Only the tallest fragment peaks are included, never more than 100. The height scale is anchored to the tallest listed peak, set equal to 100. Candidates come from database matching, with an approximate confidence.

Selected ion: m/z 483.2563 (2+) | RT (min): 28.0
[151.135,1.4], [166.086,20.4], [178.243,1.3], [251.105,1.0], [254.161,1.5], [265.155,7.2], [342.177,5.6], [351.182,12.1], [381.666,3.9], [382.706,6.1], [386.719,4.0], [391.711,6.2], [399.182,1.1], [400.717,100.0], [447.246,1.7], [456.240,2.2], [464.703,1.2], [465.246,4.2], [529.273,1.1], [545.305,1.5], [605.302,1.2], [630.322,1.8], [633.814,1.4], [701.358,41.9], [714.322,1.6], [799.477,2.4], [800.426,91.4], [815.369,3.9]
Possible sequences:
- RPSTSTAVF, probability 99%
Backbone bonds with an ion: 5 of 8; Protein: Nucleoprotein TPR (TPR, P12270); Observed mass: 964.498 Da; Order not shown by the fragments: R1-P2, S3-S5
Marked peaks: 166.086 [y1]; 265.155 [y2]; 254.161 [b2]; 529.273 [b5]; 630.322 [b6]; 701.358 [b7]; 351.182 [b7²⁺]; 800.426 [b8]; 400.717 [b8²⁺]; 342.177 [b7-H2O²⁺]; 391.711 [b8-H2O²⁺]

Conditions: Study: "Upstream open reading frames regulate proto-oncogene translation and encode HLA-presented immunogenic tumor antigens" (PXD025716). Sample: Homo sapiens. Sample details: material: CD34-enriched hematopoietic progenitor cells from mobilized blood; clinical group: benign (no hematological malignancy); extract: HLA class I peptides (W6/32 immunoaffinity); method: nano-LC-MS/MS, Orbitrap Fusion Lumos, CID, positive. No protease was added before measurement. MS/MS fragmentation: CID.